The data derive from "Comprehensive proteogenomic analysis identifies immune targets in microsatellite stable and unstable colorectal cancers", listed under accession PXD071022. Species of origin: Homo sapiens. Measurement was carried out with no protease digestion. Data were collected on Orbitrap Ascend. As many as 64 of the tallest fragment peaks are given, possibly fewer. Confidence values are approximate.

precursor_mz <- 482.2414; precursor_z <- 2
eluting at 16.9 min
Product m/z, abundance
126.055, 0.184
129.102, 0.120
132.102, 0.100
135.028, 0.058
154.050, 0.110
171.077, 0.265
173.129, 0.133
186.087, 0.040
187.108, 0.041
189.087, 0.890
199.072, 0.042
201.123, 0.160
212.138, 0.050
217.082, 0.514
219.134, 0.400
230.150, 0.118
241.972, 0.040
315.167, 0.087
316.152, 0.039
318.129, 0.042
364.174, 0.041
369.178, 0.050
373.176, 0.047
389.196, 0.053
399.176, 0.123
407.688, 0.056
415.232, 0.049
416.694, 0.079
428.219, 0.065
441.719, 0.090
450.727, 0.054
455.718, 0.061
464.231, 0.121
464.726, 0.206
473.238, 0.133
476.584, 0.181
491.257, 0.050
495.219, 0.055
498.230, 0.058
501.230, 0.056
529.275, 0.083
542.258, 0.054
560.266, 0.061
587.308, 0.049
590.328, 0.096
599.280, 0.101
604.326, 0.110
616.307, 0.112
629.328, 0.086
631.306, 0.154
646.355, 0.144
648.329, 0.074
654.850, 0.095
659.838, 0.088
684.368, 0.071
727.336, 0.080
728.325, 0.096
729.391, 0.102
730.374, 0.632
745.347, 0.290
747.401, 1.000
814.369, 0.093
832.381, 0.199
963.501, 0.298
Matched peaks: 132.102 [y1] | 186.087 [internal-NA] | 189.087 [a2] | 199.072 [b2-H2O] | 201.123 [y2-H2O] | 212.138 [internal-TK-H2O] | 217.082 [b2] | 219.134 [y2] | 230.150 [internal-TK] | 315.167 [y3-H2O] | 318.129 [b3] | 364.174 [b7-H2O^2] | 373.176 [b7^2] | 407.688 [b8-H2O^2] | 415.232 [internal-TKNA] | 416.694 [b8^2] | 428.219 [b4-H2O] | 473.238 [parent-H2O^2] | 501.230 [y5-NH3] | 542.258 [b5-H2O] | 560.266 [b5] | 629.328 [y6-NH3] | 631.306 [b6] | 646.355 [y6] | 727.336 [b7-H2O] | 728.325 [b7-NH3] | 729.391 [y7-H2O] | 730.374 [y7-NH3] | 745.347 [b7] | 747.401 [y7] | 814.369 [b8-H2O] | 832.381 [b8]
ID: SETKNANSL 0.99
PTMs: none; Calculated mass: 962.4669 Da; Precursor error: +1.4 ppm; Matched intensity: 65%; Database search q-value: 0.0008; Source protein: Matrilysin (MMP7, P09237); Protein positions: 47-55; Residues whose order the peaks leave open: S1-E2, K4-N5